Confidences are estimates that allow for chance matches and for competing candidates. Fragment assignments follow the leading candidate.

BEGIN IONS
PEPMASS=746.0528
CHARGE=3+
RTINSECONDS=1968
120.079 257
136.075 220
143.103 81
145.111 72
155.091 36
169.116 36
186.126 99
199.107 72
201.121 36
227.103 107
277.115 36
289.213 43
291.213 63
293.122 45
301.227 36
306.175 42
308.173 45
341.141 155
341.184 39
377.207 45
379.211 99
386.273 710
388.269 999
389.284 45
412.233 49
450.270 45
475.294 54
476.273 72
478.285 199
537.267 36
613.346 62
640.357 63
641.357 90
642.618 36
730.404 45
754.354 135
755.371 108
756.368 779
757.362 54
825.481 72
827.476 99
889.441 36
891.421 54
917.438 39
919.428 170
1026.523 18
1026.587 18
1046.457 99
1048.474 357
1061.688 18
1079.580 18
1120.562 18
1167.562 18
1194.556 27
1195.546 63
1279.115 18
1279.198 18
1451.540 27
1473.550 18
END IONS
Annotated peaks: 291.213 [y1 +K[+144.1021]] | 388.269 [y2 +P] | 827.476 [y6] | 308.173 [b1 +[+144.1021]-Y] | 379.211 [b2 +A] | 478.285 [b3 +V] | 756.368 [b5 +YD] | 919.428 [b6 +Y] | 1048.474 [b7 +E] | 1195.546 [b8 +F] | 186.126 [y2-NH3^2] | 1167.562 [a8] | 199.107 [internal TP] | 227.103 [internal PE] | 277.115 [internal EF] | 341.141 [internal PEN] | 537.267 [internal PENVP] | 120.079 [immonium F] | 136.075 [immonium Y] | 145.111 [tag ion] | 757.362 [b5 iso1]
Assignment: [+144.1021]-YAVYDYEFLTPENVPK[+144.1021]
Confidence: firm
Share of listed intensity explained: 62%; Cleavages seen: 10 of 15; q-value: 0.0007; Taxon: Corchorus olitorius; Measured neutral mass: 2235.137 Da; Stretches of unproven order: Y4-D5, L9-T10, P11-V14

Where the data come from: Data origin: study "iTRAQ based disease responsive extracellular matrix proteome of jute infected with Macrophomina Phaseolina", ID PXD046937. Species sampled: Corchorus olitorius. The study asks how the extracellular matrix (cell wall) proteome of jute seedlings changes over time after infection with the stem rot fungus Macrophomina phaseolina. An uninfected control and samples taken at 24, 48 and 96 hours post infection were labelled with iTRAQ 4-plex, pooled, split by SCX into eight fractions and analysed by LC-MS/MS, with four biological replicates described. ECM proteins extracted with CaCl2 buffer from seedlings, acetone washed, trypsin digested, iTRAQ 4-plex labelled, pooled, SCX fractionated into 8 fractions, nanoLC-MS/MS on TripleTOF 6600 in IDA mode. Sample details: run type: fraction series; material: seedling extracellular matrix; extract: CaCl2-extracted cell wall proteins; itraq mix: uninfected control (114), Macrophomina phaseolina infected 24 h (115), 48 h (116), 96 h (117); fraction: SCX fraction 6. Proteins were digested with trypsin. Analysis was carried out on TripleTOF 6600.